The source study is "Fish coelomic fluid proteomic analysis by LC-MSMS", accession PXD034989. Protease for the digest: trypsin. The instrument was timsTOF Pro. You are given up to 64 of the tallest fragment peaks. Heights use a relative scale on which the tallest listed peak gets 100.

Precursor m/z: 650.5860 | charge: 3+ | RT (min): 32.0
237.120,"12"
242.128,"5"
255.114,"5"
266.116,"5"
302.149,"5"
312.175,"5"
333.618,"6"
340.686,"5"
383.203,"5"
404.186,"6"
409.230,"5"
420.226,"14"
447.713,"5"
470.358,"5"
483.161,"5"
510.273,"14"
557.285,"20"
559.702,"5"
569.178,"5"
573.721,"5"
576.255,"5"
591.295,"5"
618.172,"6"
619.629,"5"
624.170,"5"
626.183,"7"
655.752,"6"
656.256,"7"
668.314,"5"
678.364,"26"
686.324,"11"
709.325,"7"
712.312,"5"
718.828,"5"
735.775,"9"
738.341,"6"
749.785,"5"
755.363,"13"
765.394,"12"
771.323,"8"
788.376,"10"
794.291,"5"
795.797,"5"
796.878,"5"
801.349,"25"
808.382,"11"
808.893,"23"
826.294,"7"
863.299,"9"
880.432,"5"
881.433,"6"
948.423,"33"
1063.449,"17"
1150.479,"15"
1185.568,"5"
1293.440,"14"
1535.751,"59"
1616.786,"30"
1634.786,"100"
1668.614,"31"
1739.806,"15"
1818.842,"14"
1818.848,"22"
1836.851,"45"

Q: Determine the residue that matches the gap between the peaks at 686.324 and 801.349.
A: Delta = 115.025; match: aspartate (D) (residue mass 115.027).

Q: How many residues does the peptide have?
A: Length: 15 residues.

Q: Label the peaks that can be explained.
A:
a(2)	237.120
y(3)	420.226
y(4)	557.285
y(10) 2+	655.752
y(10) 2+ iso1	656.256
y(5)-H2O	668.314
y(5)	686.324
y(11) 2+	735.775
y(6)	801.349
y(7)	948.423
y(8)	1063.449
y(9)	1150.479
y(13)-NH3	1668.614

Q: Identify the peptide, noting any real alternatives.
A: TYNTC[+57.0215]C[+57.0215]SDFDEHC[+57.0215]LK
Certainty: 99%

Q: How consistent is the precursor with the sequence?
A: With a calculated m/z of 650.5869, the error comes to -1.4 ppm.

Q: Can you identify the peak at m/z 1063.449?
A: m/z 1063.449 is y(8): the last 8 residues (DFDEHCLK), charge 1+.

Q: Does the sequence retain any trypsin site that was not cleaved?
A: The peptide contains none.